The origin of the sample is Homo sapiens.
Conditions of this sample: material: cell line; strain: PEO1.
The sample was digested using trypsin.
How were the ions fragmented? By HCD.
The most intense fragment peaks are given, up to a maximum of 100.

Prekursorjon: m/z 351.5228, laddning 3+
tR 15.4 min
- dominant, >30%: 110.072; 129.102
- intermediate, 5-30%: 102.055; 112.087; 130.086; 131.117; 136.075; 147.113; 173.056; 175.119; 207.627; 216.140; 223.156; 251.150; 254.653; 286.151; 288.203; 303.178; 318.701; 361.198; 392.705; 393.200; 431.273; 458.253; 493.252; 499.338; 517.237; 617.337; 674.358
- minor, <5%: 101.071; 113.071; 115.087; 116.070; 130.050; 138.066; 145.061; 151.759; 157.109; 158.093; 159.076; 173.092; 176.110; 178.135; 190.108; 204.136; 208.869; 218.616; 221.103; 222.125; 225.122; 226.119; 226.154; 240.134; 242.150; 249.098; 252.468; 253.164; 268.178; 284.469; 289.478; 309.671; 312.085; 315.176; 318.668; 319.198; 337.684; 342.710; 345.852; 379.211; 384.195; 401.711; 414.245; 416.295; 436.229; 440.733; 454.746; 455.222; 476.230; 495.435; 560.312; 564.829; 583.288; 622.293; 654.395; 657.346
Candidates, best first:
1. HLQGGEKQR (99%)
Mods: none
Calculated mass: 1051.5523 Da
Mass error: -5.4 ppm
Explained intensity: 62%
Bond coverage: 8 of 8
Protein's organism: Homo sapiens
Residues whose order the peaks leave open: none
Marked peaks: immonium H (110.072); y1 (175.119); y6 (674.358); b2 (251.150); y2 (303.178); a2 (223.156); y3 (431.273); immonium E (102.055); y7-NH3++ (393.200); y7-H2O++ (392.705); b3-H2O (361.198); y2-NH3 (286.151); b5 (493.252); y8++ (458.253); immonium R-NH3 (112.087); y3-NH3++ (207.627); y3++ (216.140); y5 (617.337); y4 (560.312); internal LQ (242.150); b3 (379.211); y3-NH3 (414.245); y7++ (401.711); y1-H2O (157.109); b4++ (218.616); b3++ (190.108); b4 (436.229); y1-NH3 (158.093); b6 (622.293); immonium Q (101.071); precursor-NH3+++ (345.852); y6++ (337.684); b5-NH3 (476.230)